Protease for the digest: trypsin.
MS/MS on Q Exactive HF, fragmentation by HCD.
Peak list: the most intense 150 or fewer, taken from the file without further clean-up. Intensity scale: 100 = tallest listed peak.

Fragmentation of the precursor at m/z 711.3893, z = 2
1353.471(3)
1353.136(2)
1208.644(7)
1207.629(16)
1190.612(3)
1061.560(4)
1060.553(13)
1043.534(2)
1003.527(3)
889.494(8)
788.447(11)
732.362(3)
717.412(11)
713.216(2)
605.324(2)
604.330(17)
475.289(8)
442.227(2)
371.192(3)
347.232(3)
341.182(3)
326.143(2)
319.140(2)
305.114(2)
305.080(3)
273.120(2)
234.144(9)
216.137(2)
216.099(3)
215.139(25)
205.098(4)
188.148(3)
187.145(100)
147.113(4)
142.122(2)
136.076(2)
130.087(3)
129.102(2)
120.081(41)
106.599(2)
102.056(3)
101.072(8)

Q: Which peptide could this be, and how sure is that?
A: TLFGNTAIEQISK
Assignment confidence: firm

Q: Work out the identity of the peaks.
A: 147.113 (y1 +K); 234.144 (y2 +S); 347.232 (y3 +I); 475.289 (y4 +Q); 604.330 (y5 +E); 717.412 (y6 +I); 788.447 (y7 +A); 889.494 (y8 +T); 1003.527 (y9 +N); 1060.553 (y10 +G); 1207.629 (y11 +F); 215.139 (b2 +TL); 129.102 (y1-18); 130.087 (y1-17); 216.137 (y2-18); 1043.534 (y10-17); 1190.612 (y11-17); 187.145 (a2); 205.098 (internal-FG); 216.099 (internal-NT); 273.120 (internal-GNT); 319.140 (internal-FGN); 371.192 (internal-IEQ); 442.227 (internal-AIEQ); 101.072 (Q immonium); 102.056 (E immonium); 120.081 (F immonium); 188.148 (a2 13C); 1061.560 (y10 13C)

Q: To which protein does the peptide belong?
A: Imidazole glycerol phosphate synthase hisHF (SMACR_06935, A0A8S8ZRT9), residues 377 to 389.